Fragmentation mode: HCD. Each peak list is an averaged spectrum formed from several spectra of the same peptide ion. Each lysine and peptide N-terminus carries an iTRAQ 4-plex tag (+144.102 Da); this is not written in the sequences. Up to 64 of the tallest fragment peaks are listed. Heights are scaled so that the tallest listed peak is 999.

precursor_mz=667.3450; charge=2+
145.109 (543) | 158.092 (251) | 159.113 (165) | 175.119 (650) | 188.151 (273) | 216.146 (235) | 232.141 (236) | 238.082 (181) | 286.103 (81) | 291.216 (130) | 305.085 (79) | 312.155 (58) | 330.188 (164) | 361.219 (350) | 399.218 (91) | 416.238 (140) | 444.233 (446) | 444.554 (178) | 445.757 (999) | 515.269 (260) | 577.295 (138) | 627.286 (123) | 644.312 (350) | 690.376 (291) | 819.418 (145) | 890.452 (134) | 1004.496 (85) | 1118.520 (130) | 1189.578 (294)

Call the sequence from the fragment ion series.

Precursor neutral mass is 1332.675 Da (m/z 667.3450, charge state 2+).

y series from the C-terminal end, starting value H2O + H+ (19.018):
y1 175.119: +156.101 = R
y3 361.219: +186.100 = a gap consistent with S + V
y5 577.295: +216.076 = a gap consistent with C + L/I, or D + T, or E + S
y6 690.376: +113.081 = L/I
y7 819.418: +129.042 = E
y8 890.452: +71.034 = A
y9 1004.496: +114.044 = N
What is left from the last y ion to MH+: 329.19 = a gap consistent with A + N, or G + Q, after taking off the terminal +144.10

Take a proton (1.007) as the start and read the b series from the N-terminus:
b1 216.146: +215.139 = A with the terminal +144.10
b2 330.188: +114.042 = N
b3 444.233: +114.045 = N
b4 515.269: +71.036 = A
b5 644.312: +129.043 = E

Together the steps give ANNAEL{216.076}{186.100}R, with each open stretch written as its mass. Any L could be I.

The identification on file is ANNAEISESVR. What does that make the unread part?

- SE: calculated 216.075, observed 216.076
- SV: calculated 186.100, observed 186.100
Its calculated mass is 1332.676 Da, and the precursor gives 1332.675.

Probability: 99%
Annotation: cleaved tag (145.109), y1-NH3 (158.092), y1 (175.119), a1 (188.151), b1 (216.146), b2 (330.188), y3 (361.219), a3 (416.238), b3 (444.233), b4 (515.269), y5 (577.295), b5-NH3 (627.286), b5 (644.312), y6 (690.376), y7 (819.418), y8 (890.452), y9 (1004.496)